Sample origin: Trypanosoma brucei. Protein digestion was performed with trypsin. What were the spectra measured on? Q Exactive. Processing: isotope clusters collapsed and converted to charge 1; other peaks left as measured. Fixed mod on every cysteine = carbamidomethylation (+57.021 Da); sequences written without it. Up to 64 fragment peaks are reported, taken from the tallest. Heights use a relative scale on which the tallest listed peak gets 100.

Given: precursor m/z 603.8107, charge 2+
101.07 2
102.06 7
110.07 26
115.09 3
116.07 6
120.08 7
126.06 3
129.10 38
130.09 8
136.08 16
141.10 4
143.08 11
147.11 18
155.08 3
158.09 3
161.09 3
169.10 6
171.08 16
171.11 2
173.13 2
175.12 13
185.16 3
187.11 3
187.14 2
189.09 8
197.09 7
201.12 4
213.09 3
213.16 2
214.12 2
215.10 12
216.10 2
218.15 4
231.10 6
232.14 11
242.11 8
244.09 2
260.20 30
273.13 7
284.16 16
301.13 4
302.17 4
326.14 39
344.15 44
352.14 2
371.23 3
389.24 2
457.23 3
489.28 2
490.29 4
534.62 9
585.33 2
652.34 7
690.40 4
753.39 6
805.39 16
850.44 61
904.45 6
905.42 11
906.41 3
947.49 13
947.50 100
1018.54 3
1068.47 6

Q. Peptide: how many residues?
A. The peptide has 11 residues.

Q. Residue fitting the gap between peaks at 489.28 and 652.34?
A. The peaks are 163.06 apart, matching tyrosine (Y) with residue mass 163.06.

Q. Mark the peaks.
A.
y1 +R 175.12
y4 +TVN 489.28
y5 +Y 652.34
y6 +T 753.39
y7 +P 850.44
y8 +P 947.50
y9 +A 1018.54
b2 +ST 189.09
y1-NH3 158.09
b2-H2O 171.08
b3-H2O 242.11
a2 161.09
imm. Y 136.08

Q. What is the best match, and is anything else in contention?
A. STAPPTYTVNR, probability 99%

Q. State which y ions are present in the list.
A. y1, y4, y5, y6, y7, y8 and y9.

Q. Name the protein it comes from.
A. Uncharacterized protein (Tb09.211.3140, Q38DJ1), residues 590 to 600.

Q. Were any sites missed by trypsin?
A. No, none.